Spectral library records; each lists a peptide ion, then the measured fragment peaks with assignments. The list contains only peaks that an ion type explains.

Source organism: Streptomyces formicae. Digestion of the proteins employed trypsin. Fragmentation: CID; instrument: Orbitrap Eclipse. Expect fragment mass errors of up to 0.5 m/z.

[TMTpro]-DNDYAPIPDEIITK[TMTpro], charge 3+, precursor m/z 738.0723
<pre>
• (451.29 633) y1
• (452.10 46) y1 iso1
• (547.36 48) b7++
• (551.39 149) y7-H2O++
• (552.34 863) y2
• (553.35 112) y2 iso1
• (560.32 862) y7++
• (665.89 187) y9++
• (717.73 141) b10++
• (774.35 531) b11++
• (778.48 107) y4
• (812.33 87) b4
• (830.89 546) b12++ or y12-H2O++
• (881.47 665) b13++
• (883.38 399) b5
• (884.41 69) b5 iso1
• (1093.56 999) b7
• (1094.57 243) b7 iso1
• (1119.62 150) y7
</pre>
Confidence: 99%

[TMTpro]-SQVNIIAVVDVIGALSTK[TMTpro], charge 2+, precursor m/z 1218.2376
<pre>
• (451.27 189) y1
• (520.28 107) b2
• (552.37 190) y2
• (619.38 156) b3
• (639.39 359) y3
• (733.43 328) b4
• (734.52 89) b4 iso1
• (752.46 347) y4
• (818.49 103) a5
• (846.52 742) b5
• (847.55 153) b5 iso1
• (880.53 961) y6
• (881.71 199) y6 iso1
• (959.48 999) b6
• (960.54 239) b6 iso1
• (993.58 584) y7
• (994.56 135) y7 iso1
• (1030.67 899) b7
• (1031.57 200) b7 iso1
• (1092.64 569) y8
• (1093.60 113) y8 iso1
• (1129.65 918) b8
• (1130.46 145) b8 iso1
• (1200.73 233) a9
• (1207.70 215) y9
• (1228.77 336) b9
• (1229.67 95) b9 iso1
• (1306.81 738) y10
• (1307.74 155) y10 iso1
• (1343.75 715) b10
• (1344.73 121) b10 iso1
• (1405.85 419) y11
• (1406.78 185) y11 iso1
• (1442.78 632) b11
• (1443.88 267) b11 iso1
• (1476.88 877) y12
• (1477.73 280) y12 iso1
• (1555.93 769) b12
• (1556.99 291) b12 iso1
• (1589.96 555) y13
• (1590.90 310) y13 iso1
• (1612.90 265) b13
• (1683.94 300) b14
• (1797.10 361) b15
• (1797.96 158) b15 iso1
• (1817.02 249) y15
• (1818.02 134) y15 iso1
</pre>
Confidence: 99%

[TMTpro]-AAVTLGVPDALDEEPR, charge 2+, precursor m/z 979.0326
<pre>
• (376.23 107) b1
• (401.20 30) y3
• (447.26 121) b2
• (518.24 29) a3
• (530.22 150) y4
• (546.31 196) b3
• (629.30 35) b4-H2O
• (647.40 118) b4
• (742.44 78) b5-H2O
• (760.45 198) b5
• (817.50 231) b6
• (829.40 358) y7
• (830.28 58) y7 iso1
• (916.59 592) b7
• (917.60 39) b7 iso1
• (944.16 999) y8
• (1041.45 616) y9
• (1042.43 79) y9 iso1
• (1128.60 219) b9
• (1140.58 56) y10
• (1197.55 384) y11
• (1198.57 58) y11 iso1
• (1310.65 151) y12
• (1311.62 28) y12 iso1
• (1411.60 357) y13
• (1412.69 82) y13 iso1
• (1427.77 157) b12
• (1510.71 116) y14
• (1556.83 52) b13
• (1581.77 231) y15
• (1582.79 51) y15 iso1
• (1685.86 161) b14
</pre>
Confidence: 99%